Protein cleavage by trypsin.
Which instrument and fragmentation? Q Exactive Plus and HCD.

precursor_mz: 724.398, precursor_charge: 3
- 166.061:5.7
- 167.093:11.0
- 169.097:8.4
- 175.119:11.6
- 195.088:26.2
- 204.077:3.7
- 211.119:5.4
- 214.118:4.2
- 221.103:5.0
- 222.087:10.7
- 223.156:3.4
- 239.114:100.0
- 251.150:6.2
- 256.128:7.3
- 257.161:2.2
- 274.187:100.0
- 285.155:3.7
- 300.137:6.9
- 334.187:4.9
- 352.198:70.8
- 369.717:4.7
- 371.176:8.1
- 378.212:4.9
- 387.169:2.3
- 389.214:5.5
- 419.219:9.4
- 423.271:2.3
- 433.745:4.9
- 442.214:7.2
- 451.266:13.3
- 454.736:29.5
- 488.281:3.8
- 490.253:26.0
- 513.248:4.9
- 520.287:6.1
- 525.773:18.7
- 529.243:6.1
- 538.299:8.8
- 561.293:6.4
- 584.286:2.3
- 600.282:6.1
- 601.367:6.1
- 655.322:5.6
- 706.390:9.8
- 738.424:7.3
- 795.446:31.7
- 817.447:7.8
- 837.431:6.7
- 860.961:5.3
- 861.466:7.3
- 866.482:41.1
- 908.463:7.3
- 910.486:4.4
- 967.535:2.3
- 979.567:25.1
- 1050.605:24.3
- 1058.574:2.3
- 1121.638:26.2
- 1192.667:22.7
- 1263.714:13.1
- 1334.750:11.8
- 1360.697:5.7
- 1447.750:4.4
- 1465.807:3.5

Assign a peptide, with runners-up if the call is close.
THLVSPAMAAAAAIAGHLVDVR (confidence 0.99)

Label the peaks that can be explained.
167.093 = internal GH-CO; 169.097 = internal PA; 175.119 = y1; 195.088 = internal GH; 211.119 = a2; 214.118 = internal AAA; 221.103 = b2-H2O; 223.156 = internal HL-CO; 239.114 = b2; 251.150 = internal HL; 256.128 = internal SPA; 257.161 = y2-NH3; 274.187 = y2; 285.155 = internal AAAA; 300.137 = internal PAM; 334.187 = b3-H2O; 352.198 = b3; 369.717 = y6^2; 371.176 = internal PAMA; 387.169 = internal SPAM; 389.214 = y3; 419.219 = b8^2; 423.271 = a4; 433.745 = y8^2; 442.214 = internal PAMAA; 451.266 = b4; 454.736 = b9^2; 488.281 = y4; 490.253 = b10^2; 513.248 = internal PAMAAA; 520.287 = b5-H2O; 525.773 = b11^2; 538.299 = b5; 561.293 = b12^2; 601.367 = y5; 706.390 = b7; 738.424 = y6; 795.446 = y7; 817.447 = y17^2; 837.431 = b8; 860.961 = y18^2; 861.466 = y18^2 isotope; 866.482 = y8; 908.463 = b9; 910.486 = y19^2; 979.567 = y9; 1050.605 = y10; 1121.638 = y11; 1263.714 = y13; 1334.750 = y14